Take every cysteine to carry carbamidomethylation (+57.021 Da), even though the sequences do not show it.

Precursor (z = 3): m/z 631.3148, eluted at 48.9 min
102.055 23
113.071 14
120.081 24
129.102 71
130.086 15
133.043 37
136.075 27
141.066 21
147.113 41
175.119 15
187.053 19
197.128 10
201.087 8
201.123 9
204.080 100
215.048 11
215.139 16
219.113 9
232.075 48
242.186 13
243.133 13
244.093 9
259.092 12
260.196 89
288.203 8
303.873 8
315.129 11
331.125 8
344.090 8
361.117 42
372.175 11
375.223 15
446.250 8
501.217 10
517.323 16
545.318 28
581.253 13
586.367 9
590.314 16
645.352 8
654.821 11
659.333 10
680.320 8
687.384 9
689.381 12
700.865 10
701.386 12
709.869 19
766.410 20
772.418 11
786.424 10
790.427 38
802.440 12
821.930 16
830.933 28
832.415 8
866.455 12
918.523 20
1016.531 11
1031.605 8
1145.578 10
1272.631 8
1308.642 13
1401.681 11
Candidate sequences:
1) CAELEEELKTVTNN(deam)LK: 98%
Modifications: deamidation on N14
Theoretical neutral mass: 1890.9245 Da
Precursor mass error: -1.0 ppm
Matched intensity: 67%
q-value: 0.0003
From protein: Tropomyosin alpha-1 chain (TPM1, P09493)
Protein's organism: Homo sapiens
Annotation: 147.113 [y1], 260.196 [y2], 375.223 [y3], 590.314 [y5], 689.381 [y6], 790.427 [y7], 918.523 [y8], 1031.605 [y9], 645.352 [y11 2+], 709.869 [y12 2+], 766.410 [y13 2+], 830.933 [y14 2+], 866.455 [y15 2+], 232.075 [b2], 361.117 [b3], 129.102 [y1-H2O], 130.086 [y1-NH3], 242.186 [y2-H2O], 772.418 [y7-H2O], 700.865 [y12-H2O 2+], 821.930 [y14-H2O 2+], 133.043 [a1], 204.080 [a2], 201.087 [internal AE], 201.123 [internal TV], 215.139 [internal EL-CO], 243.133 [internal EL], 259.092 [internal EE], 331.125 [internal TNN(deam)], 372.175 [internal ELE], 501.217 [internal ELEE], 102.055 [immonium E]

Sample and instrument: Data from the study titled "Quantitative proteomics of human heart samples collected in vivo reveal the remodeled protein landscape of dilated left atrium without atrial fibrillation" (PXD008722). In terms of species, the sample is from Homo sapiens. Sample conditions: material: right atrium biopsy; clinical group: mitral valve regurgitation; fraction: 11. For digestion, trypsin was used. Which instrument and fragmentation? Q Exactive and HCD.